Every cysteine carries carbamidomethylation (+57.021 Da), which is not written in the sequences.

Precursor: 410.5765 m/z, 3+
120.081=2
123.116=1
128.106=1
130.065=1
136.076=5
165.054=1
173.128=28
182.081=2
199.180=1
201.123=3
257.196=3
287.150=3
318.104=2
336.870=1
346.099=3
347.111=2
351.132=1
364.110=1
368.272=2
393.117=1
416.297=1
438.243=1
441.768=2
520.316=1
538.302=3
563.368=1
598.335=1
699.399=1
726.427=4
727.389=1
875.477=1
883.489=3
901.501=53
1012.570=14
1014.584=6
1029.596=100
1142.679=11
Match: SIFRYFLRK
Certainty: 0.99
Theoretical neutral mass: 1228.7081 Da
Intensity explained: 63%
Bond coverage: 6 of 8
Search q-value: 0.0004
Source protein: Ankyrin repeat and SOCS box protein 3 (ASB3, Q9Y575)
Position in protein: 359-367
Organism: Homo sapiens
Stretches of unproven order: L7-K9
Ion assignments:
416.297,y3 +LRK
563.368,y4 +F
726.427,y5 +Y
441.768,y6²⁺ +R
1029.596,y7 +F
1142.679,y8 +I
201.123,b2 +SI
1012.570,y7-NH3
173.128,a2
120.081,immonium F
136.076,immonium Y

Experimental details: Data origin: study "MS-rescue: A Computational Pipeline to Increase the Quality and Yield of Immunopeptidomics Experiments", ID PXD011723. The sample derives from Homo sapiens. No protease was used to prepare these peptides. The instrument was Orbitrap Fusion Lumos.